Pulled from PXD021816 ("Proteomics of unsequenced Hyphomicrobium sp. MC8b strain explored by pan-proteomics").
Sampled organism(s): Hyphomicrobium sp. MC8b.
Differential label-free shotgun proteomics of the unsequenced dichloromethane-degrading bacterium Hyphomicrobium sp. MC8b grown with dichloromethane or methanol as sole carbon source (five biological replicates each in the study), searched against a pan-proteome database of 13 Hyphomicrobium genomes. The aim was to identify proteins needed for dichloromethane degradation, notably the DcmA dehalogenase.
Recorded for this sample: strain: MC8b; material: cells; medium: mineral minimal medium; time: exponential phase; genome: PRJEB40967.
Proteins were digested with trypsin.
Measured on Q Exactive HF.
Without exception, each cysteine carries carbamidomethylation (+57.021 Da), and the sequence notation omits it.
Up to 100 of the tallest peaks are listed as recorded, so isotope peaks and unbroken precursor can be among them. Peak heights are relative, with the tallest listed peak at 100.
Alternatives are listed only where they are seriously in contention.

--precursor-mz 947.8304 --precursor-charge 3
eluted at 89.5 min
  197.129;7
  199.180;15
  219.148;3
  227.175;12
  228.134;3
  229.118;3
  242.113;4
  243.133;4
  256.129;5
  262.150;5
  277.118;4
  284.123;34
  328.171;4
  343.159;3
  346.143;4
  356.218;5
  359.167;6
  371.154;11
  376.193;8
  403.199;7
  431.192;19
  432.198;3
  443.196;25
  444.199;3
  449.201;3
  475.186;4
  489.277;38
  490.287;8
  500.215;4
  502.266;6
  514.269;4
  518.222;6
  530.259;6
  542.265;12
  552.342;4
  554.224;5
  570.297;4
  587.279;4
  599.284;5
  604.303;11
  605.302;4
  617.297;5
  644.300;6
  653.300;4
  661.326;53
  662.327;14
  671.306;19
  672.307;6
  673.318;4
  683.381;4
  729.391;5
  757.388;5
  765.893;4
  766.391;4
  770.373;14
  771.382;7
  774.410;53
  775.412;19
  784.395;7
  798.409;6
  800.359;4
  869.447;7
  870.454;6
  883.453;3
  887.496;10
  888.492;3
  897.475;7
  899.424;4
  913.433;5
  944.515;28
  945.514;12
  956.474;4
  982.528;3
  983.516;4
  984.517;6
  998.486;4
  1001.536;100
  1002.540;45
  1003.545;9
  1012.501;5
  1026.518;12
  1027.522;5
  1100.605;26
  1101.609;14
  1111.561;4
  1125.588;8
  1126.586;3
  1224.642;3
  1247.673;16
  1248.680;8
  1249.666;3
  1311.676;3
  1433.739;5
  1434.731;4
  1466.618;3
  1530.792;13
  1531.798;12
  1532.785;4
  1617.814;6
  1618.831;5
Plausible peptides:
#1 ILEPVMDVEVVSPGEFVGGIIGDINSR (confidence 0.99)
Molecular formula: C126H205N31O41S | Precursor mass error: +2.2 ppm | Intensity explained: 83% | Cleavages seen: 22 of 26 | Protein match: Elongation factor G (fusA, N0B7G1) | Residues: 605-631 | Measured neutral mass: 2840.469 Da | Residues the ladder does not order: P4-V5, G14-E15, S26-R27
Peak identities:
197.129: internal PV
199.180: a(2)
227.175: b(2)
228.134: internal IN
229.118: internal VE
242.113: internal SPG
243.133: internal LE
262.150: y(2)
277.118: internal EF
284.123: internal PGE
328.171: internal PVM
343.159: internal DIN
346.143: internal VMD
356.218: b(3)
359.167: y(3)-NH3
371.154: internal SPGE
376.193: y(3)
431.192: internal PGEF
432.198: internal PGEF isotope
443.196: internal PVMD
444.199: internal PVMD isotope
475.186: internal MDVE
489.277: y(4)
530.259: internal PGEFV
542.265: internal PVMDV
552.342: b(5)
587.279: y(5)-NH3
604.303: y(5)
605.302: y(5) isotope
644.300: y(6)-NH3
661.326: y(6)
662.327: y(6) isotope
671.306: internal PVMDVE
672.307: internal PVMDVE isotope
683.381: b(6)
757.388: y(7)-NH3
765.893: y(15)++
766.391: y(15)++ isotope
774.410: y(7)
775.412: y(7) isotope
798.409: b(7)
887.496: y(8)
888.492: y(8) isotope
897.475: b(8)
944.515: y(9)
945.514: y(9) isotope
983.516: y(10)-H2O
984.517: y(10)-NH3
1001.536: y(10)
1002.540: y(10) isotope
1003.545: y(10) 2nd isotope
1026.518: b(9)
1027.522: b(9) isotope
1100.605: y(11)
1101.609: y(11) isotope
1125.588: b(10)
1126.586: b(10) isotope
1224.642: b(11)
1247.673: y(12)
1248.680: y(12) isotope
1311.676: b(12)
1433.739: y(14)
1434.731: y(14) isotope
1530.792: y(15)
1531.798: y(15) isotope
1617.814: y(16)
1618.831: y(16) isotope